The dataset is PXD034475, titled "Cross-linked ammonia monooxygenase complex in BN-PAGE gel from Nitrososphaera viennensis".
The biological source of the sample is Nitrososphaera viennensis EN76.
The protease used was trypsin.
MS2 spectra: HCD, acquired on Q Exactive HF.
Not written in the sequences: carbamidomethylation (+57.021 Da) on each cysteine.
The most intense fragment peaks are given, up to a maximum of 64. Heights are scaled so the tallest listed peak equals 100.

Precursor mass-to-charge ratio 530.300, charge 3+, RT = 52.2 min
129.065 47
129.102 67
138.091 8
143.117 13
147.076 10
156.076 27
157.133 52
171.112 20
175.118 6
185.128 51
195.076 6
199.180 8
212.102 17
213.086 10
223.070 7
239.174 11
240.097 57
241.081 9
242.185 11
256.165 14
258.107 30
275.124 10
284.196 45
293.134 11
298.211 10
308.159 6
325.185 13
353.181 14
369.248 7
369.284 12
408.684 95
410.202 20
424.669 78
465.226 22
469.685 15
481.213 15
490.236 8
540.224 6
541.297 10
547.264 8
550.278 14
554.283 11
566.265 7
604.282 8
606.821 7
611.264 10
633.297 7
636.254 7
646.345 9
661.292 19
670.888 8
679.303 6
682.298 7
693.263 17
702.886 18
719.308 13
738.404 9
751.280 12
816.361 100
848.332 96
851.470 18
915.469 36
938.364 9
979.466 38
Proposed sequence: LALAIKPSLAAM(+15.99)AM(+15.99)R, almost certain
Elemental formula: C69H125N19O19S2; Bonds covered: 10 of 14; Measured neutral mass: 1587.878 Da; Order not fixed by the main ion series: P7-L9, M12-M14
Peaks accounted for: y1 175.118 | y4 540.224 | y5 611.264 | y6 682.298 | y9 979.466 | y9++ 490.236 | y10++ 554.283 | y12++ 646.345 | y13++ 702.886 | y14++ 738.404 | b2 185.128 | b3 298.211 | b4 369.248 | y5-CH4SO 547.264 | y9-CH4SO 915.469 | y13-CH4SO++ 670.888 | a2 157.133